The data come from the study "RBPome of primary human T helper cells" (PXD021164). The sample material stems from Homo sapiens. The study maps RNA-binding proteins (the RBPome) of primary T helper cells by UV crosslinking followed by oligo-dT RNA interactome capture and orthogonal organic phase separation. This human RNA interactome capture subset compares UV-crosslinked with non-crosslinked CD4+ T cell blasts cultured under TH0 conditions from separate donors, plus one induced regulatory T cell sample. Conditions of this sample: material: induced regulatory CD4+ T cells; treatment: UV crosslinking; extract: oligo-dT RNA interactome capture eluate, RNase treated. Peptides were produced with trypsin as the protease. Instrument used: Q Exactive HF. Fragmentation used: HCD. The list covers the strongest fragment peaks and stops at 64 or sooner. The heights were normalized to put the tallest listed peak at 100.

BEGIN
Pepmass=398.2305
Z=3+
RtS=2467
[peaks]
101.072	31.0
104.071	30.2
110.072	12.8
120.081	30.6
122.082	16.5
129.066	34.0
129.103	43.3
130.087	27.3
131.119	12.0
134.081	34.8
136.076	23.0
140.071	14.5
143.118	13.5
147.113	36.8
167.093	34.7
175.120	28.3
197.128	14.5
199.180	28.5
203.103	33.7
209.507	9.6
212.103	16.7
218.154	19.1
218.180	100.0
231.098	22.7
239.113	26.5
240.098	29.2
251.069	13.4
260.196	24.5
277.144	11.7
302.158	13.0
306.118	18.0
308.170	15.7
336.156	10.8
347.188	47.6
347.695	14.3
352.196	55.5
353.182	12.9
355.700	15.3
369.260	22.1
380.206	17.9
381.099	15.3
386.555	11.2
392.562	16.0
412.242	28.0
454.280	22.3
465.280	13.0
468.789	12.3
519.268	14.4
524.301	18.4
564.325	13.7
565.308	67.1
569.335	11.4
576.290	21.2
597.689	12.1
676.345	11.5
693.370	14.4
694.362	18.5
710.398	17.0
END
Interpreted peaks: y1 +K 147.11, y2 +I 260.20, y3 +H[Carbamidomethyl] 454.28, y5 +QQ 710.40, y5^2 355.70, y6^2 +L 412.24, y7^2 +L 468.79, y1-18 129.10, y1-17 130.09, y4-18 564.33, y4-17 565.31, y5-17 693.37, y5-17^2 347.19, y8-17^2 524.30, b2-18 239.11, b2-17 240.10, b3-18 352.20, b3-17 353.18, b4-18 465.28, a1 101.07, p-17^3 392.56, Imm-H 110.07
Best candidate: QQLLQQH[Carbamidomethyl]IK, probability 90%
Precursor mass error: -2.3 ppm; Organism: Homo sapiens; Precursor neutral mass: 1191.670 Da